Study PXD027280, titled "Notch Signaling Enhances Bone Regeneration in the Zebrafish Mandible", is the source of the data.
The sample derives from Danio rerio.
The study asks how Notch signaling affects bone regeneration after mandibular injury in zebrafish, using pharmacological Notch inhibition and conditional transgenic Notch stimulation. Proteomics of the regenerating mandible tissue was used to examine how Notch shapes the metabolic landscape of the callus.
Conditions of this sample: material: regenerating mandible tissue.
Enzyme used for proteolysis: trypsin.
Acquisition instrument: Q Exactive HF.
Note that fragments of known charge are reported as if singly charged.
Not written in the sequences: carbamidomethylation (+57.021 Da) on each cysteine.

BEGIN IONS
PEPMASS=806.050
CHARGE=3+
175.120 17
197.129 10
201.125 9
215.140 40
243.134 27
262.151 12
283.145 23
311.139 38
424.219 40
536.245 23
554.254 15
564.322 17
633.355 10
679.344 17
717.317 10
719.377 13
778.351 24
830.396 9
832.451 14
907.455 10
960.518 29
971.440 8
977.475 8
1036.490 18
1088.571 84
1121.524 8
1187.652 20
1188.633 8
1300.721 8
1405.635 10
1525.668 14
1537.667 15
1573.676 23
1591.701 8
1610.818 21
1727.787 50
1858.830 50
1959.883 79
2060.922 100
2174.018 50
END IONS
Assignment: ELLTTMGDRFTDEEVDELFR - almost certain, 99%
Chemical formula: C104H162N26O38S
Monoisotopic mass: 2415.1264 Da
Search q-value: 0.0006
Precursor neutral mass: 2415.128 Da
Residues the ladder does not order: E1-L2, G7-D12, E14-V15, E17-F19
Peak identities: 2060.922 [y17], 1959.883 [y16], 1858.830 [y15], 2174.018 [y18], 1727.787 [y14], 215.140 [a2], 243.134 [b2], 1036.490 [y8], 679.344 [y5], 175.120 [y1], 564.322 [y4], 907.455 [y7], 971.440 [y16-H2O(2+)], 1121.524 [b19(2+)]